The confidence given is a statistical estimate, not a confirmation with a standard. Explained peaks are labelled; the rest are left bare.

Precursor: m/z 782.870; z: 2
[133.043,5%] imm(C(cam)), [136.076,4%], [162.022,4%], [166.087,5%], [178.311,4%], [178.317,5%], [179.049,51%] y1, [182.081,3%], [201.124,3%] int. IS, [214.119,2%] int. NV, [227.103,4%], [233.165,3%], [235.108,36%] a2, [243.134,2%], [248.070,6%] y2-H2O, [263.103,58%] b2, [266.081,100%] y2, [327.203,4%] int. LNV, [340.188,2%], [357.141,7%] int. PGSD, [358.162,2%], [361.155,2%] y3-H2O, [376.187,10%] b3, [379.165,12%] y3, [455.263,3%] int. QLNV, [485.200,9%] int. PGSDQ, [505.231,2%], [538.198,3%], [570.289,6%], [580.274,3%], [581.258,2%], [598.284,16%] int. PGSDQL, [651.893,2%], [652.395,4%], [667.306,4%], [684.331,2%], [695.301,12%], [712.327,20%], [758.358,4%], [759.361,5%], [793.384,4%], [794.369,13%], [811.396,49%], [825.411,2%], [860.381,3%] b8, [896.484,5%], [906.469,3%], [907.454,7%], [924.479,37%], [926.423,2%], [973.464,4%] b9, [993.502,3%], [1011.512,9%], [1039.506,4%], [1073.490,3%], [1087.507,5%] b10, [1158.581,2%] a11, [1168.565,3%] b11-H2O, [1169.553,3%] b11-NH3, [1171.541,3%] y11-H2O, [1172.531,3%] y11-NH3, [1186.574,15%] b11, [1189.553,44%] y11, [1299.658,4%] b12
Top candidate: DFIPGSDQLNVISC[Carbamidomethyl]
Confidence in the match: secure, 99%
Molecular formula: C67H105N17O24S
Calculated monoisotopic mass: 1563.7239 Da
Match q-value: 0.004
Source protein: Collagen alpha-1(VI) chain (COL6A1, P12109)
Protein's organism: Homo sapiens
Observed mass: 1563.725 Da
Order not fixed by the main ion series: D1-F2, P4-Q8

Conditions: The biological source of the sample is Homo sapiens. Recorded for this sample: method: Orbitrap Fusion Lumos, chymotrypsin digest, EThcD. Proteolytic enzyme: chymotrypsin. Fragmentation was done with HCD.